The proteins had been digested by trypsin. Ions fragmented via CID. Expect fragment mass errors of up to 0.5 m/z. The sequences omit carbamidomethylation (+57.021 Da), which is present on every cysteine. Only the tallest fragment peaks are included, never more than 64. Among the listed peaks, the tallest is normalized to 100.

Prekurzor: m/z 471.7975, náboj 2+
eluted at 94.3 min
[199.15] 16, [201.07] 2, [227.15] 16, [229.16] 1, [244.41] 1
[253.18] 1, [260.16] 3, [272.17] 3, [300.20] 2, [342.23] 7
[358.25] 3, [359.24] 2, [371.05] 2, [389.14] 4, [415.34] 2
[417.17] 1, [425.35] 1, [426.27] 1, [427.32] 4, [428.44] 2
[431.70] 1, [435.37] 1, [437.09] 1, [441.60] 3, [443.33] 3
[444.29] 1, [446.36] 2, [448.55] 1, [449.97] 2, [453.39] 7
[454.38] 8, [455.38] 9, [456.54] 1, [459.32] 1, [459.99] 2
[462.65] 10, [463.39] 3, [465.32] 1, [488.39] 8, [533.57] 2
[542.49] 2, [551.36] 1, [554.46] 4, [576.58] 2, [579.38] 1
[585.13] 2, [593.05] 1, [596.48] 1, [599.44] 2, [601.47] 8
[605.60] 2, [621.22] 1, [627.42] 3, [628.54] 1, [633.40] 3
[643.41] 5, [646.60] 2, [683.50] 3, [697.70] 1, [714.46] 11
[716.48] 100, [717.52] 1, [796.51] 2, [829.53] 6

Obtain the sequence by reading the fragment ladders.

The precursor appears at m/z 471.7975 with charge 2+; its neutral mass is 941.580 Da.

Here is the y series, read from the C-terminus and starting from water plus a proton (19.018):
y2 260.16: +241.14 = perhaps K/Q + L/I (order unknown)
y4 488.39: +228.23 = perhaps D + L/I, or E + V, or M + P, or N + N (order unknown)
y5 601.47: +113.08 = L/I
y6 716.48: +115.01 = D
y7 829.53: +113.05 = L/I
The gap from the last y ion to the whole peptide (MH+) is 113.06, which corresponds to L/I

Reading from the N-terminal end, the b series starts at a proton (1.007):
b2 227.15: +226.14 = perhaps E + P, or L/I + L/I (order unknown)
b3 342.23: +115.08 = D
b4 455.38: +113.15 = L/I
b5 554.46: +99.08 = V
b6 683.50: +129.04 = E
b7 796.51: +113.01 = L/I
Subtracting water and the last b ion from MH+: 128.07 = K/Q

The spectrum is assigned to LLDIVEIK, calculated mass 941.580 Da. The ladders do not distinguish L from I or K from Q.

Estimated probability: 0.99
Annotation:
ion	m/z
a2	199.15
b2	227.15
y2	260.16
b3	342.23
a4	427.32
b4	455.38
b4 M+1	456.54
p-H2O++	462.65
y4	488.39
b5	554.46
y5	601.47
b6	683.50
y6	716.48
y6 M+1	717.52
b7	796.51
y7	829.53